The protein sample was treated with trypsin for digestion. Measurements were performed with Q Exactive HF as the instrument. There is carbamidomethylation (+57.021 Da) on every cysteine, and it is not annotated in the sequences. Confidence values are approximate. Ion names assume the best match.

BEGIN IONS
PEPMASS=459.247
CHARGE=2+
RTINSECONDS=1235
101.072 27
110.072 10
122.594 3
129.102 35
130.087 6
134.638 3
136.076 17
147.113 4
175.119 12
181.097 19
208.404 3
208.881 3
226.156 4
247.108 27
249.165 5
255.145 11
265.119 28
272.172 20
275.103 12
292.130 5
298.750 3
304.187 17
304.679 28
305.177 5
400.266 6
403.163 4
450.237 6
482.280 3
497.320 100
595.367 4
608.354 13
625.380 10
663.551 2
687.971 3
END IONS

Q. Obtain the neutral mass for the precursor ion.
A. A neutral mass of 916.479 Da follows from (m/z − 1.00728) × 2.

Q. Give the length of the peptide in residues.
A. The peptide is 7 residues long.

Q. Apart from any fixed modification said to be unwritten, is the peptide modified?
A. No modifications to list.

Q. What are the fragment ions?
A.
mz,ion
175.12,y1
272.17,y2
400.27,y3
497.32,y4
249.17,y4++
625.38,y5
255.15,y2-NH3
608.35,y5-NH3
304.68,y5-NH3++
275.10,b2-H2O
403.16,b3-H2O
265.12,a2
450.24,p-H2O++
226.16,internal PK
292.13,internal YQ
101.07,imm(Q)
136.08,imm(Y)

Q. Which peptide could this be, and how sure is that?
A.
* EYQPKPR (confidence 0.99)

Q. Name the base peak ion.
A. What appears at m/z 497.320 is y4, namely the last 4 residues (PKPR), charge 1+.

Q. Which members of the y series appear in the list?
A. y1, y2, y3, y4 and y5.

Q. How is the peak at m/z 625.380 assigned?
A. The peak at m/z 625.380 is assigned to y5, which represents the last 5 residues (QPKPR), charge 1+.

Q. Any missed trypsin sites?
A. None were missed.